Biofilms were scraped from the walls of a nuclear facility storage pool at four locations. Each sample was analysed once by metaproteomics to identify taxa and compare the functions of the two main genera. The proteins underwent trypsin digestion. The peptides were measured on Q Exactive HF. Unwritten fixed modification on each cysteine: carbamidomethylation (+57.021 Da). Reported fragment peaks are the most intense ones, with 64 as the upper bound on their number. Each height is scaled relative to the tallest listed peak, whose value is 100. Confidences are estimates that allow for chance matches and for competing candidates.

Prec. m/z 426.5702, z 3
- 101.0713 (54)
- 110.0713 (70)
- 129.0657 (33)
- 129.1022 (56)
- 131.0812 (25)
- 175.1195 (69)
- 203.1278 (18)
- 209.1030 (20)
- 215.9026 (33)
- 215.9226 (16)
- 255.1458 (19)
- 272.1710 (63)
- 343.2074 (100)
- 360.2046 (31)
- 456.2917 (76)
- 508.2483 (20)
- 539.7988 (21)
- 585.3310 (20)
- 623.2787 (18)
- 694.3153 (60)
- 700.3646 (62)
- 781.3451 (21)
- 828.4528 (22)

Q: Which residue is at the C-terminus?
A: Arginine, symbol R.

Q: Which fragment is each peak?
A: y1 +R at 175.1195, y2 +P at 272.1710, y3 +A at 343.2074, y4 +L at 456.2917, y5 +E at 585.3310, y6 +D at 700.3646, y7 +K at 828.4528, y9^2+ +HL at 539.7988, y9^3+ at 360.2046, b2 +GA at 129.0657, y2-NH3 at 255.1458, a2 at 101.0713, internal AH at 209.1030, H immonium at 110.0713

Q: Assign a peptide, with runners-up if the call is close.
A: GAAHLKDELAPR, confident
Likely interfering peptide: ASADAFDR/2 at m/z 426.70, with y4 at 508.2483, y5 at 623.2787, y6 at 694.3153, y7 at 781.3451